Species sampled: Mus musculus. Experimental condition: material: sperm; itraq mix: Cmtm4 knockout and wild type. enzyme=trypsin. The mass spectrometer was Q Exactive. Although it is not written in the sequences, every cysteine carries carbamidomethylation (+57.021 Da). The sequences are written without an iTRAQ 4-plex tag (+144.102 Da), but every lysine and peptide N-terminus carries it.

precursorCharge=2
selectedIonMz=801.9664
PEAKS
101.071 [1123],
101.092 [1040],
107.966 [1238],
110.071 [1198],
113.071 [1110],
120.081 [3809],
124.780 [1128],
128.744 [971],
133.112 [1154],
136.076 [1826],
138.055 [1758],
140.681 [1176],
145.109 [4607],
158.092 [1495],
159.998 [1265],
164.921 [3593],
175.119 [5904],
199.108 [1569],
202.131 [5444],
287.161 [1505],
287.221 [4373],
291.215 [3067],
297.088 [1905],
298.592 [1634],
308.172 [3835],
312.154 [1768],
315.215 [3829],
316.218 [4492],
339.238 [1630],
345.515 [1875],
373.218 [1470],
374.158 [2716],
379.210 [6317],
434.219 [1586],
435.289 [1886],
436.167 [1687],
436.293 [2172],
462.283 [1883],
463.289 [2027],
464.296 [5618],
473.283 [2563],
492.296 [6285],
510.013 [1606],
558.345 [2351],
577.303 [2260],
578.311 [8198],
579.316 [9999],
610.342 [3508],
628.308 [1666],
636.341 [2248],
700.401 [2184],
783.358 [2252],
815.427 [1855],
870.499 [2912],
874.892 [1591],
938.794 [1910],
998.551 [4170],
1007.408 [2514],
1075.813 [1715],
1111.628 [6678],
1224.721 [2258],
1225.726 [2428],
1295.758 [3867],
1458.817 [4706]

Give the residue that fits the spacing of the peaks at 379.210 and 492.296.
Observed difference: 113.086. Matching residue: leucine or isoleucine (L/I). Residue mass: 113.084.

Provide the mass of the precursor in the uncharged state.
With 1.00728 as the proton mass, (m/z − 1.00728) × 2 = 1601.918 Da.

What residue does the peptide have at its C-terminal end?
Residue: arginine (R).

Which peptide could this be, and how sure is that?
YAIIQFLHGQLR
Chance of being right: 99%

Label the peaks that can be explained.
{"101.07": "Imm-Q", "110.07": "Imm-H", "120.08": "Imm-F", "136.08": "Imm-Y", "145.11": "cleaved tag", "158.09": "y1-NH3", "175.12": "y1", "308.17": "b1", "379.21": "b2", "464.30": "a3", "473.28": "y4", "492.30": "b3", "610.34": "y5", "870.50": "y7", "998.55": "y8", "1111.63": "y9", "1224.72": "y10", "1225.73": "y10 13C", "1295.76": "y11"}

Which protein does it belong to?
Small glutamine-rich tetratricopeptide repeat-containing protein alpha (Sgta, Q8BJU0), residues 9 to 20.

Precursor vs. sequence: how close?
Against the calculated m/z of 801.9655, the error is +1.2 ppm.

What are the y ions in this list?
y1, y4, y5, y7, y8, y9, y10 and y11.

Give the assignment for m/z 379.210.
m/z 379.210: b2, the first 2 residues (YA), charge 1+.